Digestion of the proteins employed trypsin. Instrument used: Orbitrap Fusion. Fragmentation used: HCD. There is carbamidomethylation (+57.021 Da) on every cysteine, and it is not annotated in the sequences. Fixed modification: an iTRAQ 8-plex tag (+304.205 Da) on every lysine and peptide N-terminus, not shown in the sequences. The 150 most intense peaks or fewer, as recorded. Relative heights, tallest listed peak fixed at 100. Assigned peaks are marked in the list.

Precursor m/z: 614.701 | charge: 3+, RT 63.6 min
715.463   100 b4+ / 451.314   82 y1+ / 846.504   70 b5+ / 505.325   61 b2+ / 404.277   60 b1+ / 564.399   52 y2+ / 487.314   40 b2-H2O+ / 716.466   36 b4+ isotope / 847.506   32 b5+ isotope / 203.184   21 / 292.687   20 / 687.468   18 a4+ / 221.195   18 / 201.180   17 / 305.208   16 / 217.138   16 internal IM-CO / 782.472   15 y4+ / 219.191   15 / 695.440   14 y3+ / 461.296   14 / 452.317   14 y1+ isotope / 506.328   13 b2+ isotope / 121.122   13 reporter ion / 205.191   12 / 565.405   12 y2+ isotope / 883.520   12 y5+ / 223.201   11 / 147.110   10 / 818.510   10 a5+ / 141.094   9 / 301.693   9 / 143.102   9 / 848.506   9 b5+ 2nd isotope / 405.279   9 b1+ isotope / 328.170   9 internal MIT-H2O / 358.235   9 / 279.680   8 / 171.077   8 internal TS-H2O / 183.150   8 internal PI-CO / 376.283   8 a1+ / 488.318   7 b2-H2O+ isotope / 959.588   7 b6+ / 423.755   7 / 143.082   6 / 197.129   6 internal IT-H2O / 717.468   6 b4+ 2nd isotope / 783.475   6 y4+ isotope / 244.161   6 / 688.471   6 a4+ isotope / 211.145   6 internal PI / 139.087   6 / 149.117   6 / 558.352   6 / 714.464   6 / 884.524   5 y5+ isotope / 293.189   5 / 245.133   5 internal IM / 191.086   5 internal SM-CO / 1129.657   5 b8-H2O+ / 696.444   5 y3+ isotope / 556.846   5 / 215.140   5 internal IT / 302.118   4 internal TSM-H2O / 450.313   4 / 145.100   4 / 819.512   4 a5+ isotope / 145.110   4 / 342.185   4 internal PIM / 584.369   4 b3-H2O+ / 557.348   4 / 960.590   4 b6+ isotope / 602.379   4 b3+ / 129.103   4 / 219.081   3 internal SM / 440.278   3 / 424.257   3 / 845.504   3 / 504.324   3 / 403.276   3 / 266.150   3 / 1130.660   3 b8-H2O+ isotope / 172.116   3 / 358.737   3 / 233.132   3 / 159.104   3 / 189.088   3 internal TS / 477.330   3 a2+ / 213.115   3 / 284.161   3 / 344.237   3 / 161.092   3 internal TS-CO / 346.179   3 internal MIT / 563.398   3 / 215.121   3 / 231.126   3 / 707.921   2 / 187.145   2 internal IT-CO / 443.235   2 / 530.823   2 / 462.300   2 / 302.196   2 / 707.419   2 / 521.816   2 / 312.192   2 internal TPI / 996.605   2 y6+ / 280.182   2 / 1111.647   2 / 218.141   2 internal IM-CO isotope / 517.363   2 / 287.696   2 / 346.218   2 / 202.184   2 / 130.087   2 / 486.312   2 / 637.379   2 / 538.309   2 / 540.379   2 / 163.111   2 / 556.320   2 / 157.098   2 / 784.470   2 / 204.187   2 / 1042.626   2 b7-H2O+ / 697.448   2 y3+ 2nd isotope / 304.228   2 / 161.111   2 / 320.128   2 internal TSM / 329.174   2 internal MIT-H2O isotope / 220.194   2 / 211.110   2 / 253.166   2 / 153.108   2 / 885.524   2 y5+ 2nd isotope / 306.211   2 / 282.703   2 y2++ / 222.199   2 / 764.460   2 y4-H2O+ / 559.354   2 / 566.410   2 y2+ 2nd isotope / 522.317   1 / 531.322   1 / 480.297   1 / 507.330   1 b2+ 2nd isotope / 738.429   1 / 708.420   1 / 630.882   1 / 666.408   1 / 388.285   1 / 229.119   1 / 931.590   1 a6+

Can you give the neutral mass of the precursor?
1841.081 Da, obtained as 3 × (m/z − 1.00728).

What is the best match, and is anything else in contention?
* VTPIMITSMLK - almost certain

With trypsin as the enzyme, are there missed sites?
There are none.